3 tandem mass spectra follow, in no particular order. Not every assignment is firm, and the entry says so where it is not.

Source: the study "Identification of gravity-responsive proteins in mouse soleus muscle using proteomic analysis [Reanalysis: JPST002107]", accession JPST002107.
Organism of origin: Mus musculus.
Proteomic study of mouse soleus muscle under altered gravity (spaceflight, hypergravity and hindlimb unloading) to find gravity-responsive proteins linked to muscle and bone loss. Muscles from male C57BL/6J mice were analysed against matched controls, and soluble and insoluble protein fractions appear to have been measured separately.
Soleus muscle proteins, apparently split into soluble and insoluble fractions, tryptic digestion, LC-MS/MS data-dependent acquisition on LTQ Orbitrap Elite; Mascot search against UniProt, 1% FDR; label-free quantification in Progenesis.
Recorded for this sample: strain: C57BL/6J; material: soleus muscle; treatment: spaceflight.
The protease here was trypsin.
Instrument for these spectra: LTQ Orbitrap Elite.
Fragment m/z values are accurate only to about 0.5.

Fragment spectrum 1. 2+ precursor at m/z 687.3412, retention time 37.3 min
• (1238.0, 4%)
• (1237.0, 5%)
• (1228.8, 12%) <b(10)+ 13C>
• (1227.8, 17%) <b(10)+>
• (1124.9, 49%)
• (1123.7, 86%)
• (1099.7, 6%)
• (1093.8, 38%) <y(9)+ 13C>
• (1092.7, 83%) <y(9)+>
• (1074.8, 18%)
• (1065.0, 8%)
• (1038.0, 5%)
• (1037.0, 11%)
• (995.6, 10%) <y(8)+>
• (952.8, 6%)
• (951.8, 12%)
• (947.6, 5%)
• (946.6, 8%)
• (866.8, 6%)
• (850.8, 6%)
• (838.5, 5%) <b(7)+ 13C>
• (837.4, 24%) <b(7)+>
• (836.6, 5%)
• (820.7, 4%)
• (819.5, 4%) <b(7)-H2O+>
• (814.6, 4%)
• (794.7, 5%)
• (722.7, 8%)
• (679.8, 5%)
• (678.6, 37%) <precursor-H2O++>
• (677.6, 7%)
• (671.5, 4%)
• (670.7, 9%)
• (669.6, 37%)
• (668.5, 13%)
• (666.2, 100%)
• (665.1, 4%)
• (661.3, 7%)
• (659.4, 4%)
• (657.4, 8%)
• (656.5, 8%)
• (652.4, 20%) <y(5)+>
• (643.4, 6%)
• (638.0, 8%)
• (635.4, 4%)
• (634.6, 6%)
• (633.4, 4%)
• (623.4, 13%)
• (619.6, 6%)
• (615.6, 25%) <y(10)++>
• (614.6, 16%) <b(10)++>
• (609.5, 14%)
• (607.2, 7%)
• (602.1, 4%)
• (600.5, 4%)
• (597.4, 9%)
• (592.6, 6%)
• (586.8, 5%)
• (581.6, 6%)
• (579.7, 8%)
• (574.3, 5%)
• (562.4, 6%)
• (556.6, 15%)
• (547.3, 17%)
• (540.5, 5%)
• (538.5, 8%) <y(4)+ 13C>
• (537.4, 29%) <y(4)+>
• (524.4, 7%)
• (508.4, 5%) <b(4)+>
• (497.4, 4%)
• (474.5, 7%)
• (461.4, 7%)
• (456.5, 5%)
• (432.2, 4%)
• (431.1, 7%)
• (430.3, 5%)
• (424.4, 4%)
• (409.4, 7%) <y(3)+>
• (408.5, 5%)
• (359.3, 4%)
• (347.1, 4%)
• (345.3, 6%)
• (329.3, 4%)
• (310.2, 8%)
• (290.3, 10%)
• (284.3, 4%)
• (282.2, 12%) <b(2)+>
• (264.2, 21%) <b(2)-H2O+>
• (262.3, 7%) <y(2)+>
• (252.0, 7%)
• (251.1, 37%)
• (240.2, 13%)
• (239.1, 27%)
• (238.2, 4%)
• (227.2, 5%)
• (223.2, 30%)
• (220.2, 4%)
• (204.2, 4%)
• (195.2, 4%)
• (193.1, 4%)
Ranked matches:
- [Carbamyl]-THPETLDKFDK	80%

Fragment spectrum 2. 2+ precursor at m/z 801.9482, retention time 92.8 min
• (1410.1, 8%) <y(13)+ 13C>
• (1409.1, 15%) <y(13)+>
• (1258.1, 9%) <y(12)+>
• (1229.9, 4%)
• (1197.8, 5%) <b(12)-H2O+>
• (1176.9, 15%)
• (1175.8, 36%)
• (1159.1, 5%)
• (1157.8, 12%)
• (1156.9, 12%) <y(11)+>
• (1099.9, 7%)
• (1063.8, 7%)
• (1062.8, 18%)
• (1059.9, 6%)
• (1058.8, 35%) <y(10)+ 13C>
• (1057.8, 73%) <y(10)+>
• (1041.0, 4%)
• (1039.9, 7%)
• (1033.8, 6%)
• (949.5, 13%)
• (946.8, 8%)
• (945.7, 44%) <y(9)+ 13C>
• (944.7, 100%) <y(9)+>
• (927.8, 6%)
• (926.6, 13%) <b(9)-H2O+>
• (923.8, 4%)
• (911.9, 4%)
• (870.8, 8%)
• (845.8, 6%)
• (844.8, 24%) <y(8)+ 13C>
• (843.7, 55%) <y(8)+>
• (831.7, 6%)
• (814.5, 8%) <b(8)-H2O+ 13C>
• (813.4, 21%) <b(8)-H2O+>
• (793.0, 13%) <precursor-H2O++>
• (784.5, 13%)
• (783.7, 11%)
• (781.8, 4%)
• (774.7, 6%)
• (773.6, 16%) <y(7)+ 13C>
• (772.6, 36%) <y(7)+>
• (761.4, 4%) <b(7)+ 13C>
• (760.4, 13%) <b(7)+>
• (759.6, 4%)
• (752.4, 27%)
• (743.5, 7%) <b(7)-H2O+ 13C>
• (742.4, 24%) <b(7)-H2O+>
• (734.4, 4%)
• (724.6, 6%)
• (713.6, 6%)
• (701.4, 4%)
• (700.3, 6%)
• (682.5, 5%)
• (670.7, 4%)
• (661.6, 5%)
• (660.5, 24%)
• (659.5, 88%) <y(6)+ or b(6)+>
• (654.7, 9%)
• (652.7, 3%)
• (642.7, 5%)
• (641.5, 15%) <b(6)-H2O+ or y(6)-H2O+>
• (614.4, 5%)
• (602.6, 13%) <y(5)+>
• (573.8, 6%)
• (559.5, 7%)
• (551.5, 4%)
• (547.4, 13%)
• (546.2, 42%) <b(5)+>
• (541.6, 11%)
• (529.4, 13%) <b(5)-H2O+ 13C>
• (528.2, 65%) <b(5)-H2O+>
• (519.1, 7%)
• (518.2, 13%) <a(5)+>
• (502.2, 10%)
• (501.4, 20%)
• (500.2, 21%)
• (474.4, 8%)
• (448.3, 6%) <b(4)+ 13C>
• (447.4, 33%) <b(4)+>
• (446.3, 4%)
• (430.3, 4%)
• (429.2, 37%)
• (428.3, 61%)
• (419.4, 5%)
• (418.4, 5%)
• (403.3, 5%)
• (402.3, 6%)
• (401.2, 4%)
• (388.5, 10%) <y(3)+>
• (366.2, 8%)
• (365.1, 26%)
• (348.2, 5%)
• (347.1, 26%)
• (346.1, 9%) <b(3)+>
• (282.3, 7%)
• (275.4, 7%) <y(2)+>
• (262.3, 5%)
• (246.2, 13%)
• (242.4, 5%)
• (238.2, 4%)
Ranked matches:
- HGC[Trioxidation]TVLTALGTILKK	90%
Theoretical neutral mass: 1601.8811 Da
Matched intensity: 56%
Bonds covered: 10 of 14
Residues the ladder does not order: H1-G2, L9-G10, T11-I12

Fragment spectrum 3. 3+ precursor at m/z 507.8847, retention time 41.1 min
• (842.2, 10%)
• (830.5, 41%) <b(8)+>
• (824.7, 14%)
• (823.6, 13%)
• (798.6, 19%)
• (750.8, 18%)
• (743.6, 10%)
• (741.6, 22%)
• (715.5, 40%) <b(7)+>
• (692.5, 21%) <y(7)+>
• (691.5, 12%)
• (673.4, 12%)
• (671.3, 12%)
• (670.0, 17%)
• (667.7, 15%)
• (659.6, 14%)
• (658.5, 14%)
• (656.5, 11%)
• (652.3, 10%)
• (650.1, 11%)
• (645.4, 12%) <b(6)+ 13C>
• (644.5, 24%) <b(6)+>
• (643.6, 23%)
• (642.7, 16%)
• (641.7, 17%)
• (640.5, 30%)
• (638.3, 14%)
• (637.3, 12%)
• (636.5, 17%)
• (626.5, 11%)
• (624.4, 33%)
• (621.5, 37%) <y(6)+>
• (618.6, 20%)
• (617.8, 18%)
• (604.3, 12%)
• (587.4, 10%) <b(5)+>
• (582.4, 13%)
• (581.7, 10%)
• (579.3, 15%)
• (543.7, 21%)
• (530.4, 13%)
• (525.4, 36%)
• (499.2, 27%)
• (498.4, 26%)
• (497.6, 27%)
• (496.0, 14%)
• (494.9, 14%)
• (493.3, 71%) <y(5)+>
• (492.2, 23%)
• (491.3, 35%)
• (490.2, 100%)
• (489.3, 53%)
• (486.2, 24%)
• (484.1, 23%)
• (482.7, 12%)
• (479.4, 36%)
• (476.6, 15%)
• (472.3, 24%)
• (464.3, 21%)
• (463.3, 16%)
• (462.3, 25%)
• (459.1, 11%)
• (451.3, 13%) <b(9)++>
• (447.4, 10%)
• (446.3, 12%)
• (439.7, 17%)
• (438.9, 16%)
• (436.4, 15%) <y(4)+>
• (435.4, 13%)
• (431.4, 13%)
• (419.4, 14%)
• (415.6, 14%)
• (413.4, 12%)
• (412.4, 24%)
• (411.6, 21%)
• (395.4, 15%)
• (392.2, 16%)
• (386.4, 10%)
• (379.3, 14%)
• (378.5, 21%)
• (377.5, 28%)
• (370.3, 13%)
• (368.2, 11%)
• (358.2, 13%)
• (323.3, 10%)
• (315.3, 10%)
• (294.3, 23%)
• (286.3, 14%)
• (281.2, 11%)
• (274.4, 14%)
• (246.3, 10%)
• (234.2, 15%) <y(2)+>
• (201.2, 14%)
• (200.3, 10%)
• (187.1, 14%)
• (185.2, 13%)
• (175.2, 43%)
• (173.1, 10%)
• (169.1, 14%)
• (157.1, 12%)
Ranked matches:
- [Carbamyl]-HSGDFGADAQGAMSK	85%
Theoretical neutral mass: 1520.6314 Da
Matched intensity: 16%
Bonds covered: 8 of 14
Residues the ladder does not order: H1-F5, A12-M13, S14-K15